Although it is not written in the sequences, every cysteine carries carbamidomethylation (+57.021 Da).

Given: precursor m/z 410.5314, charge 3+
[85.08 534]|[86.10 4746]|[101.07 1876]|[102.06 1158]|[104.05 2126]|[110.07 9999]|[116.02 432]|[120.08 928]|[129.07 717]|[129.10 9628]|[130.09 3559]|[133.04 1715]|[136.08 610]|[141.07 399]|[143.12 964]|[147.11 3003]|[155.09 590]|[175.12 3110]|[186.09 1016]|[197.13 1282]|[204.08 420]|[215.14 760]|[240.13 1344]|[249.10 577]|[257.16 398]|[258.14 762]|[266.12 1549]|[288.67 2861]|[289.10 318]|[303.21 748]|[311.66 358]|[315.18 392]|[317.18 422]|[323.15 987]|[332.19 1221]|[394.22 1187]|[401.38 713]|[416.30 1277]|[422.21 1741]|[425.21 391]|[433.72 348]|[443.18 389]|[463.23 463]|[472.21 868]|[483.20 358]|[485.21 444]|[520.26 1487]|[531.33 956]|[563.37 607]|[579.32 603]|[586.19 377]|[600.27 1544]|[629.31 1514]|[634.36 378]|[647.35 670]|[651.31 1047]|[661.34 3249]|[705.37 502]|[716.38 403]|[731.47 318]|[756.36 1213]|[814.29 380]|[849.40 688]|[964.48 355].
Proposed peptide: HQCCIDLKR
Chance of being right: 90%
Cleavages seen: 6 of 8
Observed mass: 1228.572 Da
Assigned peaks: immonium L/I 86.10; immonium Q 101.07; immonium H 110.07; immonium C(cam) 133.04; y1 175.12; b2-NH3 249.10; y4-H2O++ 257.16; b2 266.12; y2 303.21; y3 416.30; y4 531.33; b4 586.19; b6 814.29; y7 964.48

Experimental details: The sample was prepared from Schistosoma mansoni. Adult worms perfused from mice at 45 days, fixed in RNAlater, microdissected; sonicated, RapiGest denaturation, reduction/alkylation, trypsin digestion; nano-LC-MS/MS DDA on Q Exactive HF, Orbitrap Fusion (CID/HCD) or Q Exactive (geLC). The digesting enzyme was trypsin.